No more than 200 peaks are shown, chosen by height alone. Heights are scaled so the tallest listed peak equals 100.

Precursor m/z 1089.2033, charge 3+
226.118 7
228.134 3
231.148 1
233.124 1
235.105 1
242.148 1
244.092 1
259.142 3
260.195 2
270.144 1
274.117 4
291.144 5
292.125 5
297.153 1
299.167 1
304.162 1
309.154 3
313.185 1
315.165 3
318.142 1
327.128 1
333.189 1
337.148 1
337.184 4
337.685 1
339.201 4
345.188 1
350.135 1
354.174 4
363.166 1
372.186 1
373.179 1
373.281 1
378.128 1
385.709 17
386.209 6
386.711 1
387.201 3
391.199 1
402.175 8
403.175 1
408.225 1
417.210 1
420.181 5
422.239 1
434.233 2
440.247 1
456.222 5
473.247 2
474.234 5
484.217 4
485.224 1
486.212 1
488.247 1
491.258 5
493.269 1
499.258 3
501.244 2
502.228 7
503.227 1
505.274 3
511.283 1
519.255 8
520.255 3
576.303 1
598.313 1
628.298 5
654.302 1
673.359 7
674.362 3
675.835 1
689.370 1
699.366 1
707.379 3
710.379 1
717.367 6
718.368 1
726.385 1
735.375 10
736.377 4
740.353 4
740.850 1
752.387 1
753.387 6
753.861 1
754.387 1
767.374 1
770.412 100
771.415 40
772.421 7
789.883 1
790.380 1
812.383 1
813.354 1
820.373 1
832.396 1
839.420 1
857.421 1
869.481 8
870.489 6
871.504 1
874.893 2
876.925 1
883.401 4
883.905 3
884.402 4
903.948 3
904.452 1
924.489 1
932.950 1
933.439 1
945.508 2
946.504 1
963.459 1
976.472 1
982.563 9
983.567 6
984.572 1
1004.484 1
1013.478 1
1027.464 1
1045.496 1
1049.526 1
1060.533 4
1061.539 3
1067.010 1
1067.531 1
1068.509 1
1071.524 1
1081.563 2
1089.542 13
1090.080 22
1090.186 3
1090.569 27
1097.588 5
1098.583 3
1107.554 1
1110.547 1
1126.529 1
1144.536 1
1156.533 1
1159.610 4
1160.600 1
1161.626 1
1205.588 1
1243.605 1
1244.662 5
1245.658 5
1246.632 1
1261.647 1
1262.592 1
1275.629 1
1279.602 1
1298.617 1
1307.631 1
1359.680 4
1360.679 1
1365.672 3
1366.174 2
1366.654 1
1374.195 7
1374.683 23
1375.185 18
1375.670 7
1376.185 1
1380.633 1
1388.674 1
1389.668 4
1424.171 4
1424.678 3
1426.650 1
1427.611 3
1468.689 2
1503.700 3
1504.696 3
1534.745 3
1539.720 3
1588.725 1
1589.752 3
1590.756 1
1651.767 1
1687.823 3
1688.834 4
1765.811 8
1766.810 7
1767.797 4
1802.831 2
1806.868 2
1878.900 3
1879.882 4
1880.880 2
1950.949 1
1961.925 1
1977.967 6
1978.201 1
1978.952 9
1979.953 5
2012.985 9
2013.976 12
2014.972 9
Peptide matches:
1. GFSQVPQLTASHPIDVNDDFDLVPPAATGTR | high, 90%
PTMs: none
Monoisotopic mass: 3264.6051 Da
Error: -5.2 ppm
Cleavages seen: 19 of 30
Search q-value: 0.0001
Source protein: Metacaspase III c (MCA-IIIc, B7G6D3)
Order taken from the database: G1-S3, P6-H12, N17-D18, G29-R31
Peaks accounted for:
226.118 int. PQ
228.134 int. QV
235.105 int. FS
242.148 int. QL
259.142 y2-NH3
274.117 b3-H2O
292.125 b3
297.153 int. SQV-H2O
315.165 int. SQV
333.189 y3
337.184 y7++
337.685 y7++ M+1
339.201 int. PQL
363.166 int. FSQ
378.128 int. DDF
385.709 y8++
386.209 y8++ M+1
386.711 y8++ M+2
402.175 b4-H2O
403.175 b4-H2O M+1
417.210 y4-NH3
420.181 b4
434.233 y4
440.247 int. PQLT
488.247 y5-NH3
491.258 a5
501.244 b5-H2O
502.228 b5-NH3
503.227 b5-NH3 M+1
505.274 y5
511.283 int. PQLTA
519.255 b5
520.255 b5 M+1
576.303 y6
598.313 int. PQLTAS
654.302 int. PIDVND
673.359 y7
674.362 y7 M+1
675.835 b13++
753.387 y8-NH3
754.387 y8-NH3 M+1
770.412 y8
771.415 y8 M+1
772.421 y8 M+2
839.420 b16++
869.481 y9
870.489 y9 M+1
982.563 y10
983.567 y10 M+1
984.572 y10 M+2
1067.010 y20-NH3++
1097.588 y11
1098.583 y11 M+1
1244.662 y12
1245.658 y12 M+1
1359.680 y13
1360.679 y13 M+1
1365.672 y26-NH3++
1366.174 y26-NH3++ M+1
1374.195 y26++
1687.823 y16
1688.834 y16 M+1
1802.831 y17
2012.985 y19
2013.976 y19 M+1
2014.972 y19 M+2

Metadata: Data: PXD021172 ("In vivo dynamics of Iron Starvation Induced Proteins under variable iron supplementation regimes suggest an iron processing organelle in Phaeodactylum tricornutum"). Biological source: Phaeodactylum tricornutum. Experimental condition: material: cells. The digest was prepared with trypsin. Measured on Q Exactive Plus.